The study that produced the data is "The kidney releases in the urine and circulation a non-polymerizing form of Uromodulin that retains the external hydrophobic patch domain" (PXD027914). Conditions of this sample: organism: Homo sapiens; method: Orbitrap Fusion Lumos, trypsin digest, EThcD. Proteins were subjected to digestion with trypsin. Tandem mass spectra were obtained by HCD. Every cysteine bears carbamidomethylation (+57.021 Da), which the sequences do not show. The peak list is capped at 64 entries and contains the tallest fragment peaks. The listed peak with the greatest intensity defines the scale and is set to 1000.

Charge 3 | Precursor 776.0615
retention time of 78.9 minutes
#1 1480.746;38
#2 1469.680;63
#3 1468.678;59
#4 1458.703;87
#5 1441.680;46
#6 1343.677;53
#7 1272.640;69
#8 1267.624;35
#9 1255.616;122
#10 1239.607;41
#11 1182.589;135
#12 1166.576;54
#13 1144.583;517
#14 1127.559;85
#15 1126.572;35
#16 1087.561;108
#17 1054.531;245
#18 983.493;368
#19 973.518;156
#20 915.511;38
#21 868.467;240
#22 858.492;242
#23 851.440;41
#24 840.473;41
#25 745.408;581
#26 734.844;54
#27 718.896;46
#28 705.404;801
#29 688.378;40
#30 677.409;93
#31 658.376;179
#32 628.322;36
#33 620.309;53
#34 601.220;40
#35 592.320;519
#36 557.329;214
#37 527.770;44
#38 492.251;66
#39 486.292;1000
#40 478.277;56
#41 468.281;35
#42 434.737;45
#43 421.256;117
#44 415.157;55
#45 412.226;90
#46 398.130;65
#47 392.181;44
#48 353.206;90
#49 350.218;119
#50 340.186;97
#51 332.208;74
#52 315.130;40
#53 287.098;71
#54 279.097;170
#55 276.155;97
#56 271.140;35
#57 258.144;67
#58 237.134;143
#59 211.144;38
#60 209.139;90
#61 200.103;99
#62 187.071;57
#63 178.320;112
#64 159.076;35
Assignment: HVIAGNLYDAQGNDLSTAPLEK
Reliability: 0.99
Modified residues: none
Formula: C101H160N28O35
Explained intensity: 93%
Backbone bonds with an ion: 18 of 21
Precursor neutral mass: 2325.163 Da
Residues whose order the peaks leave open: H1-V2, P19-L20, E21-K22
Matched peaks: internal DA-CO = 159.076; internal DA = 187.071; internal AQ = 200.103; a_2 = 209.139; internal PL = 211.144; b_2 = 237.134; y_2-H2O = 258.144; y_2 = 276.155; internal YD = 279.097; internal GND = 287.098; internal DAQ = 315.130; b_3-H2O = 332.208; internal PLE = 340.186; b_3 = 350.218; b_7^2 = 353.206; internal LYD = 392.181; internal QGND = 415.157; b_4 = 421.256; b_8^2 = 434.737; y_4-H2O = 468.281; b_5 = 478.277; y_4 = 486.292; b_9^2 = 492.251; b_10^2 = 527.770; y_5 = 557.329; b_6 = 592.320; b_12^2 = 620.309; y_6 = 658.376; a_7 = 677.409; b_7-NH3 = 688.378; b_7 = 705.404; b_14^2 = 734.844; y_7 = 745.408; a_8 = 840.473; b_8-NH3 = 851.440; y_8 = 858.492; b_8 = 868.467; y_9 = 973.518; b_9 = 983.493; b_10 = 1054.531; y_10 = 1087.561; y_11-H2O = 1126.572; y_11-NH3 = 1127.559; y_11 = 1144.583; b_11 = 1182.589; b_12 = 1239.607; y_12-NH3 = 1255.616; y_12 = 1272.640; y_13 = 1343.677; y_14-NH3 = 1441.680; y_14 = 1458.703; b_14 = 1468.678; b_14 13C = 1469.680